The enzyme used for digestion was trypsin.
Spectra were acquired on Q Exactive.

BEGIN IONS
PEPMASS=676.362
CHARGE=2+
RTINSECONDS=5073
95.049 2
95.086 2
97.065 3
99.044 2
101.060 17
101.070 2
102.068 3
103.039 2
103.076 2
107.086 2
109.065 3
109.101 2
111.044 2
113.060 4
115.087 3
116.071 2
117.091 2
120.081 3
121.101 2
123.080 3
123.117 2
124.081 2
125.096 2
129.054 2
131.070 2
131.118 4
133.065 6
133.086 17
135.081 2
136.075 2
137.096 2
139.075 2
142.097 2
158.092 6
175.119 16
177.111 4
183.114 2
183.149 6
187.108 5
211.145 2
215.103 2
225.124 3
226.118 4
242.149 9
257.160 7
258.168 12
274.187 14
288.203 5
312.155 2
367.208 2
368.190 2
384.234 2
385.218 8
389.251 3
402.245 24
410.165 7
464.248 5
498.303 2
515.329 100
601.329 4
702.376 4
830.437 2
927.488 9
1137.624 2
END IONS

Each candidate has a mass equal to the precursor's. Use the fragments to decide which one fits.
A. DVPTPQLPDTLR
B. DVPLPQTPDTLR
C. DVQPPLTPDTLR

B fits best. Matched ions (b and y): 7 for A, 11 for B and 7 for C.

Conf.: 99%
What each peak is:
ion	m/z
y1	175.119
y2	288.203
y3	389.251
y5	601.329
y6	702.376
y7	830.437
y8	927.488
y8^2	464.248
y10	1137.624
b2	215.103
b3	312.155
y1-NH3	158.092
a2	187.108
imm. Q	101.070